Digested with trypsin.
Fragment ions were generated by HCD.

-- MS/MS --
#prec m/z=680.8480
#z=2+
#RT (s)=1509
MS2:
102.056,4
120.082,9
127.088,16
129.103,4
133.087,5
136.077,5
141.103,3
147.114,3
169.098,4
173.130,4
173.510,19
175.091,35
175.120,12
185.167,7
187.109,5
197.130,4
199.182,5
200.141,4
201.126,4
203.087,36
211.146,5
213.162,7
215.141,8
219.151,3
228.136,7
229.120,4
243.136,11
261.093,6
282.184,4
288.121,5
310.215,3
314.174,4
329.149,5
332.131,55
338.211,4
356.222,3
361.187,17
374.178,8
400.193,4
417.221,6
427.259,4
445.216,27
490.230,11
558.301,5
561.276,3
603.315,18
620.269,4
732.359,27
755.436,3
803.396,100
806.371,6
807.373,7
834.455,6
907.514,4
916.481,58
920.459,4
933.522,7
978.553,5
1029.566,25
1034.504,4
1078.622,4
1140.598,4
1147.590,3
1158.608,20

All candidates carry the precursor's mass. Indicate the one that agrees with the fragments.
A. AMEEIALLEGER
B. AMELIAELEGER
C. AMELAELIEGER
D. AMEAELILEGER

The answer is B.

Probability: 99%
Ions assigned:
803.396  y7
916.481  y8
332.131  b3
203.087  b2
175.091  a2
445.216  b4
732.359  y6
1029.566  y9
1158.608  y10
603.315  y5
361.187  y3
175.120  y1
243.136  EL internal
490.230  y4
215.141  EL-CO internal
374.178  MEL internal
261.093  ME internal
417.221  a4
558.301  b5
338.211  ELI-H2O internal
427.259  ELIA internal
1140.598  y10-H2O
314.174  IAE internal
102.056  imm E
356.222  ELI internal